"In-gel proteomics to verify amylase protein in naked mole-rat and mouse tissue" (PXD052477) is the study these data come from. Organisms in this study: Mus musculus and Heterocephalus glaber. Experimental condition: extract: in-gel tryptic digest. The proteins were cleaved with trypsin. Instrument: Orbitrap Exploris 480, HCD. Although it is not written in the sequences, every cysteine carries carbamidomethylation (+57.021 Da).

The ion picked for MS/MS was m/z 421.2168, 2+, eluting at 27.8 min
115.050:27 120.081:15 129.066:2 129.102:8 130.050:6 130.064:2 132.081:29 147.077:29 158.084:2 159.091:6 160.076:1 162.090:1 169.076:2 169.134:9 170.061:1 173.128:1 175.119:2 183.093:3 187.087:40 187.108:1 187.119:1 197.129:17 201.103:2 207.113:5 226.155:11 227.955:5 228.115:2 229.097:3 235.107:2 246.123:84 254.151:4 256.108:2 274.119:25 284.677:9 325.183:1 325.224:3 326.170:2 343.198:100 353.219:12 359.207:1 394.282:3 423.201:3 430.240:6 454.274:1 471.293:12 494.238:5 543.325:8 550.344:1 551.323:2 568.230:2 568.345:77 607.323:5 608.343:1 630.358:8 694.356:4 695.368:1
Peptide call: FSLATM[Oxidation]R 90%
Modifications: oxidation on M6
Molecular formula: C36H60N10O11S
Precursor error: +3.2 ppm
Bonds covered: 5 of 6
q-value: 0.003
Precursor neutral mass: 840.419 Da
Interpreted peaks: 175.119 -> y1+, 423.201 -> y3+, 494.238 -> y4+, 607.323 -> y5+, 694.356 -> y6+, 235.107 -> b2+, 430.240 -> y4-CH4SO+, 543.325 -> y5-CH4SO+, 630.358 -> y6-CH4SO+, 207.113 -> a2+, 120.081 -> immonium F